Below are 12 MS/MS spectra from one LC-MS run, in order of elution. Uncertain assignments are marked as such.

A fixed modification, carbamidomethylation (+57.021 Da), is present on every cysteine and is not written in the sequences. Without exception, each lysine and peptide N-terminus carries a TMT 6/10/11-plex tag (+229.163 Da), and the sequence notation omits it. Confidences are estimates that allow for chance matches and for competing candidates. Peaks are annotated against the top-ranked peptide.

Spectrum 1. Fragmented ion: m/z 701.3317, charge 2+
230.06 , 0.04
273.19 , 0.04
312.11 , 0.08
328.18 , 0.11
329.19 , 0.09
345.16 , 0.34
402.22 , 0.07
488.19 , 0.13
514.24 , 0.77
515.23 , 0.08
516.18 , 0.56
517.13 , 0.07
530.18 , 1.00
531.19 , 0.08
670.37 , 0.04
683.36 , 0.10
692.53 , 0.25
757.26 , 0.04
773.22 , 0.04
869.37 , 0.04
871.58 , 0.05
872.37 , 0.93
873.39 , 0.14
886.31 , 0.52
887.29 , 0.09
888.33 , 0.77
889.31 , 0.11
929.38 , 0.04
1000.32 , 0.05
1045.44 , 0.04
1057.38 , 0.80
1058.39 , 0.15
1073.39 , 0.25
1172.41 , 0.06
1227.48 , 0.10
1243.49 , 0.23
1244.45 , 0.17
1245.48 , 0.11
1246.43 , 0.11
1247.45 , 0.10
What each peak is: -
Best candidate: unassigned

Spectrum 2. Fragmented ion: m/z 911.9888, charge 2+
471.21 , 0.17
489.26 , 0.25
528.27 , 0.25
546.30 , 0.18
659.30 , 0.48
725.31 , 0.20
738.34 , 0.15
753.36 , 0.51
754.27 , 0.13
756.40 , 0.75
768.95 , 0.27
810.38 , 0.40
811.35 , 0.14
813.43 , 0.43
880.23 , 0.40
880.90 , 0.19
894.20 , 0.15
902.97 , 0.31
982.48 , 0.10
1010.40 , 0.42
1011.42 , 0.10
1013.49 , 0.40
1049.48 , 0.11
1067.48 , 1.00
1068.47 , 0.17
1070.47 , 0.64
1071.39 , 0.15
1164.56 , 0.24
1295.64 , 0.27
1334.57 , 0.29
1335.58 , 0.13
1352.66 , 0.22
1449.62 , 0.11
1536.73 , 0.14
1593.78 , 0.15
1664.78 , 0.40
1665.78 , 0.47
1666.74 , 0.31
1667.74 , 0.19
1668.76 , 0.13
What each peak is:
471.21	b3
489.26	y2
528.27	b4
546.30	y3
659.30	y4
725.31	a6
738.34	y5-H2O
753.36	b6
754.27	b6 iso1
756.40	y5
768.95	y14(2+)
810.38	b7
811.35	b7 iso1
813.43	y6
902.97	parent-H2O(2+)
982.48	a9
1010.40	b9
1011.42	b9 iso1
1013.49	y8
1049.48	b10-H2O
1067.48	b10
1068.47	b10 iso1
1070.47	y9
1071.39	y9 iso1
1164.56	b11
1295.64	y11
1334.57	b13
1335.58	b13 iso1
1352.66	y12
1536.73	y14
Best candidate: GPSGPQGP(ox)SGPP(ox)GP(ox)K
Est. probability: 75%

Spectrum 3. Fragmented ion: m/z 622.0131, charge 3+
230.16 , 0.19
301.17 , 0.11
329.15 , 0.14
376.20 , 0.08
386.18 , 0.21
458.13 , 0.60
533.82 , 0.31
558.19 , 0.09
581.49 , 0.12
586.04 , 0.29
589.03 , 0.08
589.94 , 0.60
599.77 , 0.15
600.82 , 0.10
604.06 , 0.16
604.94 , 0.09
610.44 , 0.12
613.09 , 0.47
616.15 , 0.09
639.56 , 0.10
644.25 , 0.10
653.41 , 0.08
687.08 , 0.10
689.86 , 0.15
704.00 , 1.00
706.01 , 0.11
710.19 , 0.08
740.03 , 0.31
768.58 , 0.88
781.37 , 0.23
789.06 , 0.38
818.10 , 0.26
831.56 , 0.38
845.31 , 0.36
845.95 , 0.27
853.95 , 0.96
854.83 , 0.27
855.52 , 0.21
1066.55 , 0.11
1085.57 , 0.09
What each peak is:
301.17	a1
329.15	b1
386.18	b2
458.13	y4
616.15	parent-H2O(3+)
639.56	b11(2+)
644.25	y6
653.41	b5
704.00	b12(2+)
740.03	y14(2+)
768.58	y15(2+)
781.37	b6
789.06	b14(2+)
845.31	b15(2+)
1066.55	y10-NH3
Best candidate: VGPP(ox)GQP(ox)GLRGEP(ox)GIR
Est. probability: 70%

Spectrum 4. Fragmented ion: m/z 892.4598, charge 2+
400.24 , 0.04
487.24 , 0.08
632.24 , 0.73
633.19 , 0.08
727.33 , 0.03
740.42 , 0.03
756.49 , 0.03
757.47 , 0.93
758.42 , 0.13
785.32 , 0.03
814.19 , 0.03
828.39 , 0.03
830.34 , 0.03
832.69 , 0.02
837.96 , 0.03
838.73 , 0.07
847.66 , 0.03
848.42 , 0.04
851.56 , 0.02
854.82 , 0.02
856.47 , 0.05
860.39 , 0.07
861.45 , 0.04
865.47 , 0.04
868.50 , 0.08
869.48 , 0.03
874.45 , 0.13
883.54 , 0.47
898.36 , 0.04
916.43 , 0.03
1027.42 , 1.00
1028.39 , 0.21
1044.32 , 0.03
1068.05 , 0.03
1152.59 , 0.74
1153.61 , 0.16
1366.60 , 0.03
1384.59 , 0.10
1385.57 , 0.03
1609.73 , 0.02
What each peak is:
400.24	b2
487.24	y5-H2O
740.42	b6
785.32	y9-H2O
868.50	b8
869.48	b8 iso1
883.54	parent-H2O(2+)
898.36	y10-H2O
916.43	y10
1027.42	y12-NH3
1028.39	y12-NH3 iso1
1044.32	y12
1366.60	y16-H2O
1384.59	y16
1385.57	y16 iso1
1609.73	b17
Best candidate: GIP(ox)GAVGAP(ox)GP(ox)AGASGDR
Est. probability: 35%

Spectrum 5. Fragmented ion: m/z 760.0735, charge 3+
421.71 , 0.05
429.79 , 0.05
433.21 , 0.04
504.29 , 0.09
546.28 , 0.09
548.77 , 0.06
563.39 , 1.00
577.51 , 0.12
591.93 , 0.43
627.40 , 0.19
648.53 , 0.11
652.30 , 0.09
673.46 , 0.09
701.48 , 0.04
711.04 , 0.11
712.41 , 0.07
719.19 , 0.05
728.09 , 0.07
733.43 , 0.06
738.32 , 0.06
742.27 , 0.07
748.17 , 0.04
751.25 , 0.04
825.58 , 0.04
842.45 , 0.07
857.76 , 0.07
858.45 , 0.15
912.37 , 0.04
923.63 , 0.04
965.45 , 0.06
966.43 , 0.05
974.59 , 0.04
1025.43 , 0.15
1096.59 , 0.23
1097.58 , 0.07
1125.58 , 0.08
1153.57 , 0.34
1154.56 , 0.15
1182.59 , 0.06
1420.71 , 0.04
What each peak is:
429.79	y7(2+)
433.21	y2
504.29	y3
548.77	b10(2+)
563.39	y10(2+)
577.51	b11(2+)
591.93	y11(2+)
627.40	y12(2+)
673.46	b13-H2O(2+)
711.04	b14(2+)
712.41	y14(2+)
858.45	y7
912.37	b8
923.63	b19(2+)
965.45	y20-H2O(2+)
974.59	y20(2+)
1025.43	b9
1096.59	b10
1097.58	b10 iso1
1125.58	y10
1153.57	b11
1154.56	b11 iso1
1182.59	y11
1420.71	b14
Best candidate: TGPP(ox)GP(ox)SGIAGPP(ox)GP(ox)P(ox)GAAGK
Est. probability: 15%
Competing matches: TGP(ox)P(ox)GPSGIAGPP(ox)GP(ox)P(ox)GAAGK (prob. 15%)
These differ only in where the modification sits.

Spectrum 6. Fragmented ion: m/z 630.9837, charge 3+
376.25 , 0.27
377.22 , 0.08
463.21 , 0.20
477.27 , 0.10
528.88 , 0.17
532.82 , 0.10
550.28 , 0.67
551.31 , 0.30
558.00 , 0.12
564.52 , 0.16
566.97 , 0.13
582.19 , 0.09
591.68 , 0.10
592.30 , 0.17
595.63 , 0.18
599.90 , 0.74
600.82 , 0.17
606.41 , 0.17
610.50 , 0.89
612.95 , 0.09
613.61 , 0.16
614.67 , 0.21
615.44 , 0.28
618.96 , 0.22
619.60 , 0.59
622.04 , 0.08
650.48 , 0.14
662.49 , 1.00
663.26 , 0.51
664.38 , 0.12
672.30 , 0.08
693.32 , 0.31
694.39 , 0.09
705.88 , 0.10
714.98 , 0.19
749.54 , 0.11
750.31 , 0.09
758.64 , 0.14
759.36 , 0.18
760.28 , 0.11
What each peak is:
376.25	y1
377.22	y1 iso1
463.21	y2
528.88	b6(2+)
550.28	y3
551.31	y3 iso1
564.52	b7(2+)
614.67	b8(2+)
662.49	b9-H2O(2+)
714.98	b10(2+)
Best candidate: YMCEN(deam)QATISSK
Est. probability: 55%
Competing matches: YMCENQ(deam)ATISSK (prob. 15%)
These differ only in where the modification sits.

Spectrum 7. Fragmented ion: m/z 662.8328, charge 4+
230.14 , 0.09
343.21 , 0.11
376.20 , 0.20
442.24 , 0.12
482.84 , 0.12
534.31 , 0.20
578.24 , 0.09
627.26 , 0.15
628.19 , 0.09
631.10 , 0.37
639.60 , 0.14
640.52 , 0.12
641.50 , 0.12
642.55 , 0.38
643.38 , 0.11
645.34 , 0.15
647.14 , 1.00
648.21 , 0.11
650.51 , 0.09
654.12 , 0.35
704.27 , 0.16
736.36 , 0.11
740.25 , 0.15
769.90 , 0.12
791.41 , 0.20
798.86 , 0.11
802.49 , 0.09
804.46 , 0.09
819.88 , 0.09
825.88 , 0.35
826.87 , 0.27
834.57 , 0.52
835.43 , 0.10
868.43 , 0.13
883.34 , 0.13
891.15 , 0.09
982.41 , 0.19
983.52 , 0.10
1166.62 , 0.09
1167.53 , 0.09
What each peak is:
376.20	y3
627.26	y5
704.27	b8(2+)
740.25	y6
769.90	b9(2+)
834.57	b10(2+)
868.43	y7
891.15	b11(2+)
Best candidate: KM(diox)EGDLNEMEIQLNHSNR
Est. probability: 80%

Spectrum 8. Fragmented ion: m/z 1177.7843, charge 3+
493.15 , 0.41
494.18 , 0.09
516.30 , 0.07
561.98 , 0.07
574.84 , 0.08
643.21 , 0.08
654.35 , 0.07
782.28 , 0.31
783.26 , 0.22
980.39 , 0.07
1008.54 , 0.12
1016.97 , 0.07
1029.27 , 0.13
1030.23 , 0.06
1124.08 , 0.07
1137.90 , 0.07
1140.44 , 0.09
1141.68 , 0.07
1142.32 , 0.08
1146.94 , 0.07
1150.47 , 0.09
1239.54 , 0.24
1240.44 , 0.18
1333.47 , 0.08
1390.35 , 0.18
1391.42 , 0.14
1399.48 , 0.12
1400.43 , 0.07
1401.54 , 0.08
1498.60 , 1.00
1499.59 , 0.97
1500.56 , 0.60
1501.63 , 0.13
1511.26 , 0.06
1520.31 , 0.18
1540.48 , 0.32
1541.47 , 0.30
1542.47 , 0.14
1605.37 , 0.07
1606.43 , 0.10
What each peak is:
493.15	y4
494.18	y4 iso1
654.35	b3
782.28	y6 or b4
980.39	b6
1029.27	y8
1030.23	y8 iso1
1140.44	b7
1239.54	b8
1240.44	b8 iso1
1333.47	y11
1390.35	y12
1391.42	y12 iso1
1399.48	b9
1400.43	b9 iso1
1498.60	b10
1499.59	b10 iso1
1605.37	y14
Best candidate: TCYQPTCVCVPGCLSQGCGSSCCEPCGC picked at isotope +1
Est. probability: 90%
Matched intensity: 58% | Bond coverage: 11 of 27

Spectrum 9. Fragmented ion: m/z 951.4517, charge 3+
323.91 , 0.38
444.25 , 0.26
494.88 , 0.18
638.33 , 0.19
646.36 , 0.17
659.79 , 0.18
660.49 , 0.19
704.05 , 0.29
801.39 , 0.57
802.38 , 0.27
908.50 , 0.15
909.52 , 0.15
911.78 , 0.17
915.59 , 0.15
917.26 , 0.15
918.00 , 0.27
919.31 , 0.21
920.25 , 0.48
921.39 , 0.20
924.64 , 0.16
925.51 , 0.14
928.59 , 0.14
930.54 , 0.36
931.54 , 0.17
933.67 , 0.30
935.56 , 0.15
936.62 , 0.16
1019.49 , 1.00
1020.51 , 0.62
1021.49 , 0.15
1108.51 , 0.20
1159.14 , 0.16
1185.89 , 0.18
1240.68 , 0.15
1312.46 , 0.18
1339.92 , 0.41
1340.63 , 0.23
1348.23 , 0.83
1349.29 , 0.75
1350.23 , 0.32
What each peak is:
323.91	y5(2+)
444.25	y3
494.88	y8(2+)
638.33	b4
646.36	y5
704.05	y11(2+)
801.39	b5
802.38	b5 iso1
908.50	y15-H2O(2+)
917.26	y15(2+)
930.54	b6-H2O
931.54	b6-H2O iso1
1019.49	b7
1020.51	b7 iso1
1339.92	b21(2+)
Best candidate: GSYTYFAPSNEAW(diox)ENLDSDIRR
Est. probability: 35%

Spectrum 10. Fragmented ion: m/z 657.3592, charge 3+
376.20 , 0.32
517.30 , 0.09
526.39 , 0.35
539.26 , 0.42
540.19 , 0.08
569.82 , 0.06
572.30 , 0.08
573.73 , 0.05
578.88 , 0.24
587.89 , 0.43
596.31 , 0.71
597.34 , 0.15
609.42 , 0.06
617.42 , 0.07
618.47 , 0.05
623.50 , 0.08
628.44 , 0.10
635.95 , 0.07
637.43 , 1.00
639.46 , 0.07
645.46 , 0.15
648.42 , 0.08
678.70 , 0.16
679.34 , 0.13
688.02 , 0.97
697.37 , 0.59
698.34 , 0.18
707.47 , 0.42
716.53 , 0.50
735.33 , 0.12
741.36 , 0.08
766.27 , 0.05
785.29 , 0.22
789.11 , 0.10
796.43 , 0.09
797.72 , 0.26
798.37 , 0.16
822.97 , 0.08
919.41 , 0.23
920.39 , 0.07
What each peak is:
376.20	y1
517.30	y8-H2O(2+)
526.39	y8(2+)
539.26	y2
540.19	y2 iso1
569.82	y9(2+)
578.88	b9-H2O(2+)
587.89	b9(2+)
596.31	y3
597.34	y3 iso1
609.42	y10-H2O(2+)
628.44	b10-H2O(2+)
637.43	b10(2+)
688.02	b11(2+)
697.37	y4
698.34	y4 iso1
707.47	b12-H2O(2+)
716.53	b12(2+)
735.33	b4
796.43	y5
797.72	b13(2+)
919.41	b6
920.39	b6 iso1
Best candidate: LSW(kyn)DPSPSAVTGYK
Est. probability: 85%
Mass error: -0.2 ppm | Matched intensity: 82% | Bond coverage: 8 of 13 | Protein's organism: Mus musculus

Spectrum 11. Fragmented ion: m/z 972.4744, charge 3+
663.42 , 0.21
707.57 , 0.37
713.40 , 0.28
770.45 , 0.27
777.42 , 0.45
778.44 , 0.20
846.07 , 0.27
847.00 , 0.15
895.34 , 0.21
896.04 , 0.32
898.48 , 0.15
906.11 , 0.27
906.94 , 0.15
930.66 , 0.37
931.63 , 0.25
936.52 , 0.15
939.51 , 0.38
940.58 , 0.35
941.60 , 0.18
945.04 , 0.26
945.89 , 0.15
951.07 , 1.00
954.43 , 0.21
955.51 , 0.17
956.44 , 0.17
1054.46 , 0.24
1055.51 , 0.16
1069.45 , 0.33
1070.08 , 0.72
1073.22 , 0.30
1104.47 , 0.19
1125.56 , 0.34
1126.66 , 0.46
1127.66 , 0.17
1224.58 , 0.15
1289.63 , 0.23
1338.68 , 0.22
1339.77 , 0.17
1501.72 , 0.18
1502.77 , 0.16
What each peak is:
663.42	y4
707.57	b11(2+)
777.42	b5
778.44	b5 iso1
896.04	b14(2+)
939.51	y6
1054.46	y7
1055.51	y7 iso1
1070.08	y17(2+)
1104.47	b8
1125.56	y8
1224.58	y9
Best candidate: M(ox)IATDPDDTHAYN(deam)VADFESLSK
Est. probability: 70%
Competing matches: M(ox)IATDPDDTHAYNVADFESLSK picked at isotope +1 (prob. 15%)
A deamidated peptide is hard to tell from a heavier isotope of the unmodified one.
Protein's organism: Mus musculus

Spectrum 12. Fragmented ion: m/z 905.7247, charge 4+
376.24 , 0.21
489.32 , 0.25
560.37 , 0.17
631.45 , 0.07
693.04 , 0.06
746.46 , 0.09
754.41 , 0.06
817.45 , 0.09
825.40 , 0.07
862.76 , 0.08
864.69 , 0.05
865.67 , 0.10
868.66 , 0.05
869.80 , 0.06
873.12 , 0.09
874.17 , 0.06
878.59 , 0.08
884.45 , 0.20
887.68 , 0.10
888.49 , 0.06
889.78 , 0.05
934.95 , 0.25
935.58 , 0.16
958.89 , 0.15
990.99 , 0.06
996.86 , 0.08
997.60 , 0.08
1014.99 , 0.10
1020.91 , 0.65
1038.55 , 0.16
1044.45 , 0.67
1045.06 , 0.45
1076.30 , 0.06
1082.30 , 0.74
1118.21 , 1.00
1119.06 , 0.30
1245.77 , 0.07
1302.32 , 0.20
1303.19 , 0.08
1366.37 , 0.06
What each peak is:
376.24	y1
489.32	y2
560.37	y3
631.45	y4
693.04	y12(2+)
746.46	y5
817.45	y6
1044.45	b17(2+)
1118.21	b18(2+)
1302.32	b22(2+)
1366.37	b23(2+)
Best candidate: QAEGVLSSQEYVLSHTEM(ox)PGTLQAADAAIK picked at isotope +1
Est. probability: 55%
Competing matches: QAEGVLSSQEYVLSHTEMP(ox)GTLQAADAAIK picked at isotope +1 (prob. 35%)
These differ only in where the modification sits.
Protein's organism: Mus musculus

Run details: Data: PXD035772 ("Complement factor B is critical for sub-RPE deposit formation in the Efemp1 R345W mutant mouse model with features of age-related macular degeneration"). Sample from Mus musculus. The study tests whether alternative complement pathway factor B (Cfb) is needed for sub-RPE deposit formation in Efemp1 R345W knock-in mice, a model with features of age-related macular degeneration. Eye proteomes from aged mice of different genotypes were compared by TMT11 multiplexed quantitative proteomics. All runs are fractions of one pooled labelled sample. Enzyme used for proteolysis: trypsin. Precursors were fragmented using CID; instrument: Orbitrap Fusion Lumos. Fragments were measured at unit resolution, so match them within 0.5 m/z.